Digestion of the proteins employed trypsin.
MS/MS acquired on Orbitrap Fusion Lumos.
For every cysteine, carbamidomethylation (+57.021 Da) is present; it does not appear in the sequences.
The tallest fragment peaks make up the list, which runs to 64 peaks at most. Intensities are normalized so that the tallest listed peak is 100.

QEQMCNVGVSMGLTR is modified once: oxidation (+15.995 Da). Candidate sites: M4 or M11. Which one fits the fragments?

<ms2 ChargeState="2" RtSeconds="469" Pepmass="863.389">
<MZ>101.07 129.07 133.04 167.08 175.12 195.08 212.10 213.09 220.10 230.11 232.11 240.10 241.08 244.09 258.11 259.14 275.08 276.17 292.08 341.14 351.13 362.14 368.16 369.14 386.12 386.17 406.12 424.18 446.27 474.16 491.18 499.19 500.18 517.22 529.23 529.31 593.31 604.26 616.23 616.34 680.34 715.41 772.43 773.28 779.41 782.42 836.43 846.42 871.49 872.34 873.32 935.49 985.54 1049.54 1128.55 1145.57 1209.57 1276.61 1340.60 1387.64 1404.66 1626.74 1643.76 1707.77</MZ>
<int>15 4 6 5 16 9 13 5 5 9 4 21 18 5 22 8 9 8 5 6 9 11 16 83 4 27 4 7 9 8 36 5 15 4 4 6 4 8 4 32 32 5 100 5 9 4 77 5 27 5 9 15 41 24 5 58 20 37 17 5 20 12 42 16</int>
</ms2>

The site is M11, that is, QEQMCNVGVSM(ox)GLTR. A fit to y6 at 680.34, y8 at 836.43 and y10 at 1049.54 is obtained with M11 and not with M4.

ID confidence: 0.99
Fragment matches:
a1 101.07
Imm-C(cam) 133.04
y1 175.12
a2 230.11
b2-H2O 240.10
b2-NH3 241.08
b2 258.11
y2-NH3 259.14
internal-CN 275.08
y2 276.17
internal-MC 292.08
b3-H2O 368.16
b3-NH3 369.14
b3 386.17
internal-MCN 406.12
y4 446.27
b4-H2O 499.19
b4-NH3 500.18
y5-CH4SO 529.31
y5 593.31
y6-CH4SO 616.34
y6 680.34
y7-CH4SO 715.41
y8-CH4SO 772.43
b6-H2O 773.28
y7 779.41
y8 836.43
y9-CH4SO 871.49
b7-H2O 872.34
b7-NH3 873.32
y9 935.49
y10-CH4SO 985.54
y10 1049.54
y11-CH4SO 1145.57
y11 1209.57
y12-CH4SO 1276.61
y12 1340.60
y13-CH4SO 1404.66